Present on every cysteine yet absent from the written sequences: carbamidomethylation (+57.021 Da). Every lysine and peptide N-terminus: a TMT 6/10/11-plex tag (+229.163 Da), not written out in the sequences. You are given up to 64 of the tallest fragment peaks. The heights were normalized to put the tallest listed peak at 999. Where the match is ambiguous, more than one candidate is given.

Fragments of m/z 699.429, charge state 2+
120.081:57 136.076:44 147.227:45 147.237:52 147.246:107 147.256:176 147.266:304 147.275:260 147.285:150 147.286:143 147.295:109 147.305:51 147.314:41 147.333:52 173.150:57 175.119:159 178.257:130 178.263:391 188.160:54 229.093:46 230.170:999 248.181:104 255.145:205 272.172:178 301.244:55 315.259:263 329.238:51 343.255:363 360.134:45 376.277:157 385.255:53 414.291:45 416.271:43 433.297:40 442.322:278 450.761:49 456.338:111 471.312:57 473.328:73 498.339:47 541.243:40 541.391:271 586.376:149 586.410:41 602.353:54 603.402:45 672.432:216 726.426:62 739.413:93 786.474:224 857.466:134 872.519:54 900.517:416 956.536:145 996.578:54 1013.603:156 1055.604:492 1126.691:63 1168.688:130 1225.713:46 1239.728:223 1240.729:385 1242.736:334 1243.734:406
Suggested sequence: IVVMNNLLPR (almost certain)
Formula: C60[13C]4H113N16[15N]O15S; Bond coverage: 9 of 9; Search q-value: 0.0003; Measured neutral mass: 1396.843 Da
What each peak is: y1 = 175.119, y2 = 272.172, y3 = 385.255, y4 = 498.339, y6 = 726.426, y7 = 857.466, y8 = 956.536, y9 = 1055.604, b1 = 343.255, b2 = 442.322, b3 = 541.391, b4 = 672.432, b5 = 786.474, b6 = 900.517, b7 = 1013.603, b8 = 1126.691, y2-NH3 = 255.145, b7-NH3 = 996.578, a1 = 315.259, a6 = 872.519, internal-MNN = 360.134, whole tag = 230.170

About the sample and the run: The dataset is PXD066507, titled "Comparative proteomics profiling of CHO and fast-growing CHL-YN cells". Sample from Cricetulus griseus. Recorded for this sample: tmt channels: CHO-K1-IgG cells, CHL-YN-IgG cells, lung tissue (triplicates); fraction: 23. Peptides were produced with trypsin as the protease. Fragmentation by HCD; spectra measured on Orbitrap Fusion Lumos.